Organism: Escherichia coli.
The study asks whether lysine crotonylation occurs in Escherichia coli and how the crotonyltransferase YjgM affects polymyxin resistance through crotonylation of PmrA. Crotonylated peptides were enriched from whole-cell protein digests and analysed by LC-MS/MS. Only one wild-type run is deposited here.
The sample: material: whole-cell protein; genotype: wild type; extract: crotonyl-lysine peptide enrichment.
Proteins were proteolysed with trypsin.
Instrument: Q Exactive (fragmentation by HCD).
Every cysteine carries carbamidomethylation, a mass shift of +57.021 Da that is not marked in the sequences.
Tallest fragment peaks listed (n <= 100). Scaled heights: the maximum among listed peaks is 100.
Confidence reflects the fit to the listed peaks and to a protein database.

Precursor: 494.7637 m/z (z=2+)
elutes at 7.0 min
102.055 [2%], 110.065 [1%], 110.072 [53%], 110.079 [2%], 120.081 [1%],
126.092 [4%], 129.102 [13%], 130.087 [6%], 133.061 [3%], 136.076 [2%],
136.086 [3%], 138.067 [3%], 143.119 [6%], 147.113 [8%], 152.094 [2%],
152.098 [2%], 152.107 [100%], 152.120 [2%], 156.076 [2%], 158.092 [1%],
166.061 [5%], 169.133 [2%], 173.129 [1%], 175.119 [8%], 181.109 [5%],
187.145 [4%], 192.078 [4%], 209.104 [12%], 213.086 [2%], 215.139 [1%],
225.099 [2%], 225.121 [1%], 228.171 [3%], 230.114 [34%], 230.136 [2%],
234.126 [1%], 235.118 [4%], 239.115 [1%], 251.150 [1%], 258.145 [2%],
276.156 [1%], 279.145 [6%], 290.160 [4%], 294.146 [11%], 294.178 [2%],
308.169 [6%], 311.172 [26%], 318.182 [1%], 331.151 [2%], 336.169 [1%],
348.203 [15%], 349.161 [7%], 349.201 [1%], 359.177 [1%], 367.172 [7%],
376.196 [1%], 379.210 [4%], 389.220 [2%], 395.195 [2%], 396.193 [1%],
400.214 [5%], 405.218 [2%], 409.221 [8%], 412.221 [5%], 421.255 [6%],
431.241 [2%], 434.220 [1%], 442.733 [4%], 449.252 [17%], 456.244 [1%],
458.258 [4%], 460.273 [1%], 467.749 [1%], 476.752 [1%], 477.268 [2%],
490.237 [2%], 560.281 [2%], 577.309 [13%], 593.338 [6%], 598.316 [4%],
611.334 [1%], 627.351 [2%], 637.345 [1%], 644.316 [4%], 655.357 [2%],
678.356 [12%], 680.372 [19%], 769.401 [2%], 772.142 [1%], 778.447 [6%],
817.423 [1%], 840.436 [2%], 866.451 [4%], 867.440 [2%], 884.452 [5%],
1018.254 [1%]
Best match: NK[+68.0262]TPIHPN 0.90
Modified residues: crotonylation on K2
Molecular formula: C44H69N13O13
Calculated mass: 987.5138 Da
Precursor mass error: -0.9 ppm
Matched intensity: 37%
Source protein: DNA gyrase subunit B (gyrB, P0AES7)
Protein's organism: Escherichia coli
Measured neutral mass: 987.513 Da
Peptide ends: one end was not made by the enzyme
Stretches of unproven order: N1-K2, P4-I5
Assignments: {"110.072": "Imm-H", "133.061": "y_1", "213.086": "y_2-NH3", "230.114": "y_2", "294.146": "b_2-NH3", "311.172": "b_2", "348.203": "internal PIH", "349.161": "y_3-H2O", "367.172": "y_3", "395.195": "b_3-NH3", "412.221": "b_3", "449.252": "internal TPIH", "560.281": "y_5-NH3", "577.309": "y_5", "678.356": "y_6"}